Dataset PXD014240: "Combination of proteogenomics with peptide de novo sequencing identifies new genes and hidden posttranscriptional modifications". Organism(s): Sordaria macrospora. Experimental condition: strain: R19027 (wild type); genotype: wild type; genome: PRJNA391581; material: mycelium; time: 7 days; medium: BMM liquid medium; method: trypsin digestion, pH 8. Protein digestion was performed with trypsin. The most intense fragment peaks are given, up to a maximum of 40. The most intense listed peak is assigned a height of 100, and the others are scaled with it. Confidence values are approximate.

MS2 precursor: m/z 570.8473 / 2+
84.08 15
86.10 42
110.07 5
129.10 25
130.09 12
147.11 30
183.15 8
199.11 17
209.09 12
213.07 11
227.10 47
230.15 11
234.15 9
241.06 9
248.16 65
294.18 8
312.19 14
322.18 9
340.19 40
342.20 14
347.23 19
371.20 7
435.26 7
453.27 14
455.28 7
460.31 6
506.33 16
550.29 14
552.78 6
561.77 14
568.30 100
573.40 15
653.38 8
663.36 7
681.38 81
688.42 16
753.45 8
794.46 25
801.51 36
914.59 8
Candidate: EPLILDLSIK (75%); else something else (25%)
Peaks accounted for: y1 at 147.11, y3 at 347.23, y4 at 460.31, y6 at 688.42, y7 at 801.51, y8 at 914.59, y9(2+) at 506.33, b2 at 227.10, b3 at 340.19, b4 at 453.27, b6 at 681.38, b7 at 794.46, y1-H2O at 129.10, y1-NH3 at 130.09, b2-H2O at 209.09, b3-H2O at 322.18, b4-H2O at 435.26, b6-H2O at 663.36, a2 at 199.11, a3 at 312.19, a6 at 653.38, internal-ILD at 342.20, internal-LILD at 455.28, immonium K-NH3 at 84.08, immonium L/I at 86.10